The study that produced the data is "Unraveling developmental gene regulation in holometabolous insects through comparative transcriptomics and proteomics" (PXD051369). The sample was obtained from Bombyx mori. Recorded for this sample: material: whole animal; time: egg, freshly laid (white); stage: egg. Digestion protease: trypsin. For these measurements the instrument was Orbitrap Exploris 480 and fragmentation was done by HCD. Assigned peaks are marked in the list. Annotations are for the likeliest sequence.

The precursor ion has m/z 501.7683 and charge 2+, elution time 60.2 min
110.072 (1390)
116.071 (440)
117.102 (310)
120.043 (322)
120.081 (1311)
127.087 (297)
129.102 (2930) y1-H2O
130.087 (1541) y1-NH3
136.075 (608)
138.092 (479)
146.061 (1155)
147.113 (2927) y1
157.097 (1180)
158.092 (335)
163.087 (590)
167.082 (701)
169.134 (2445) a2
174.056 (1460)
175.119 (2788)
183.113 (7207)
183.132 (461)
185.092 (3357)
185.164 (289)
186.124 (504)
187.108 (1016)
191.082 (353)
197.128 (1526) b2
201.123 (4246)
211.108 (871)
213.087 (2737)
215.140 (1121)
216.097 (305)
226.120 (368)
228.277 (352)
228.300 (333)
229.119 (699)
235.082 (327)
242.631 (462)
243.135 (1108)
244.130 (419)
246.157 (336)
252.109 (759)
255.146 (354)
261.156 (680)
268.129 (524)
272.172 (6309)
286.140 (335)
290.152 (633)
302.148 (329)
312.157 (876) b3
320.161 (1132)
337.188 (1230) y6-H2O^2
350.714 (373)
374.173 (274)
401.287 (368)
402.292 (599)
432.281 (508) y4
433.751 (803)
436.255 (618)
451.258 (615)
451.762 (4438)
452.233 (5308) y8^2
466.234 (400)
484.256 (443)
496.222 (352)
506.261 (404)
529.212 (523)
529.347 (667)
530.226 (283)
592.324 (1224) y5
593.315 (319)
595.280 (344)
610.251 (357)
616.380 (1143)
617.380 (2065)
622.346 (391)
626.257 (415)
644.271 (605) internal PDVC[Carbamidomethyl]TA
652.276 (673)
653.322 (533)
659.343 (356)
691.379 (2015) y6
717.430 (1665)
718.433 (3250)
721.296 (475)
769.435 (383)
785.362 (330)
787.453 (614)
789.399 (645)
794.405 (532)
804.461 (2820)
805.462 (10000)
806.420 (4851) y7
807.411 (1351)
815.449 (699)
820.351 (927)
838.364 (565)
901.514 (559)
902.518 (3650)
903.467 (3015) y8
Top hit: VPDVC[Carbamidomethyl]TALK
P(correct): 0.99
Other possibilities: nothing close
Modified residues: carbamidomethylation on C5
Chemical formula: C43H75N11O14S
Precursor error: +0.5 ppm
Intensity explained: 24%
Bond coverage: 6 of 8
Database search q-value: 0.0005
Source protein: deoxyribose-phosphate aldolase (A0A8R2AQK8)
Residues: 101-109
Taxon: Bombyx mori